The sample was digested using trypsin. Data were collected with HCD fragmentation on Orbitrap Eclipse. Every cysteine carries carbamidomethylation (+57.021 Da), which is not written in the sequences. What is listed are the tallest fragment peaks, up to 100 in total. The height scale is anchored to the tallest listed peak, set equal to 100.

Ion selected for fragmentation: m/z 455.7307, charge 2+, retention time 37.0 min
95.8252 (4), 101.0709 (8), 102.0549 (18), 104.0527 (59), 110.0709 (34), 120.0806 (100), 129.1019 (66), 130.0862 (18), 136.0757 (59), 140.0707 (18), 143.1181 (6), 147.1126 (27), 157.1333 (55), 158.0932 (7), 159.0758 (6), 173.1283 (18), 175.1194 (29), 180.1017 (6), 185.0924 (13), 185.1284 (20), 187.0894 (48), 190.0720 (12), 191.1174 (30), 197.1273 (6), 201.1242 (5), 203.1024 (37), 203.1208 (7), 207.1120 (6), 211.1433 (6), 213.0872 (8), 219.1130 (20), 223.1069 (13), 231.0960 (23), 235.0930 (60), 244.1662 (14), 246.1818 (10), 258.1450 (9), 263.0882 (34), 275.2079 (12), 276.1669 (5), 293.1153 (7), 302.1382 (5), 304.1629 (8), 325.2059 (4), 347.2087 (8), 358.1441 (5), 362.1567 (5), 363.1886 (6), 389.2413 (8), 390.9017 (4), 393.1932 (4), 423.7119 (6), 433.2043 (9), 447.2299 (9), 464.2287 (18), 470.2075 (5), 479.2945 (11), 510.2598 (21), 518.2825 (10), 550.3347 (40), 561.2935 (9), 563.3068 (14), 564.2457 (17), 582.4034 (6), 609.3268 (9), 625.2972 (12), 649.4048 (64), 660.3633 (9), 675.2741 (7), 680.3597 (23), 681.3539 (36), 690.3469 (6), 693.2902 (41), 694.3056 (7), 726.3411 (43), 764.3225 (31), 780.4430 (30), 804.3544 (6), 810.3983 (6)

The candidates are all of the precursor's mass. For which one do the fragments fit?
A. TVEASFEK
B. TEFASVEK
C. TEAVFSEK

Final answer: C, TEAVFSEK. Matched b and y fragment ions: 3 for A, 3 for B and 7 for C.

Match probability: 90%
Peaks accounted for: 120.08 = imm(F); 129.10 = y1-H2O; 203.10 = a2; 147.11 = y1; 231.10 = b2; 680.36 = y6; 510.26 = y4; 130.09 = y1-NH3; 102.05 = imm(E); 609.33 = y5; 258.15 = y2-H2O; 213.09 = b2-H2O; 363.19 = y3; 302.14 = b3
Probably mixed in: FAEMEER/2 at m/z 456.20, with 175.12 = y1; 219.11 = b2; 304.16 = y2; 433.20 = y3; 564.25 = y4; 693.29 = y5; 764.32 = y6